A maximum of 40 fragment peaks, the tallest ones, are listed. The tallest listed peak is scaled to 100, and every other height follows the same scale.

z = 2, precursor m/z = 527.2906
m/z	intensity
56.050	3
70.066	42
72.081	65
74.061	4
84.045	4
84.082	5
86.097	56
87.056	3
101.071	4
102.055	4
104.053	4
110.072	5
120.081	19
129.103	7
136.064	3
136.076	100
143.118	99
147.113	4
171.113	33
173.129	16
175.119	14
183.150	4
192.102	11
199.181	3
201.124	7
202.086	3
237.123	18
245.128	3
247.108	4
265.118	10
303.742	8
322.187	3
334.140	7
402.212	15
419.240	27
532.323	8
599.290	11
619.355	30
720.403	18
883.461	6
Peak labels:
70.066	P immonium
72.081	V immonium
74.061	T immonium
86.097	L/I immonium
120.081	F immonium
136.076	Y immonium
143.118	a2
171.113	b2
173.129	int(SL-CO)
175.119	y1
201.124	int(SL)
237.123	int(YT-CO)
245.128	int(PF)
247.108	int(YT-H2O)
265.118	int(YT)
322.187	y2
402.212	y3-NH3
419.240	y3
532.323	y4
619.355	y5
720.403	y6
883.461	y7
Proposed peptide: AVYTSLPFR
Reliability: high
Mods: none; Backbone bonds with an ion: 7 of 8; Order not shown by the fragments: A1-V2

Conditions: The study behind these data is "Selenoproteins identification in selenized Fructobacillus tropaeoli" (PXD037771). Species sampled: Fructobacillus tropaeoli. Digestion protease: trypsin. The mass spectrometer used was Q Exactive HF, with HCD as the fragmentation method.